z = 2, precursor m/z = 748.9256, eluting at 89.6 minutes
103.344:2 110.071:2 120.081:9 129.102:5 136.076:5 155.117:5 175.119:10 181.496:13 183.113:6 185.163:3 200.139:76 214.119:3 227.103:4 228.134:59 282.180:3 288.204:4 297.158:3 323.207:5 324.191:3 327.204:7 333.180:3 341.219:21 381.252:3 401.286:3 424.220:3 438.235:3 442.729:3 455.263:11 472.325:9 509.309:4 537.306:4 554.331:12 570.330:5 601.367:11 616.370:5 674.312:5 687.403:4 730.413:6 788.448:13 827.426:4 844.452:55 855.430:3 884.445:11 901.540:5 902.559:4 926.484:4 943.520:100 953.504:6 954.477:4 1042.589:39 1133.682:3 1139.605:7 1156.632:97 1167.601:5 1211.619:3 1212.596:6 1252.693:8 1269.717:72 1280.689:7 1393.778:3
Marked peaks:
175.119,y1 +R
288.204,y2 +L
401.286,y3 +L
472.325,y4 +A
601.367,y5 +E
730.413,y6 +E
844.452,y7 +N
943.520,y8 +V
1042.589,y9 +V
1156.632,y10 +N
1269.717,y11 +L
228.134,b2 +NI
341.219,b3 +L
455.263,b4 +N
554.331,b5 +V
827.426,y7-NH3
926.484,y8-NH3
1139.605,y10-NH3
1252.693,y11-NH3
323.207,b3-H2O
324.191,b3-NH3
438.235,b4-NH3
537.306,b5-NH3
200.139,a2
214.119,internal NV
327.204,internal LNV
Suggested sequence: NILNVVNEEALLR
Confidence: very high, 99%
Monoisotopic mass: 1495.8358 Da
Precursor error: +0.5 ppm
Bonds covered: 11 of 12
Protein match: Transmembrane protein (TGME49_204340, S8F2P8)
Protein positions: 253-265
Protein's organism: Toxoplasma gondii

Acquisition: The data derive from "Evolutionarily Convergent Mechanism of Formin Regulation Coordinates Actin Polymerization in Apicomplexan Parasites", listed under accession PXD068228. Origin (species): Toxoplasma gondii ME49. Sample details: strain: ME49; extract: in-gel tryptic digest. enzyme=trypsin. Acquisition was done on Orbitrap Eclipse.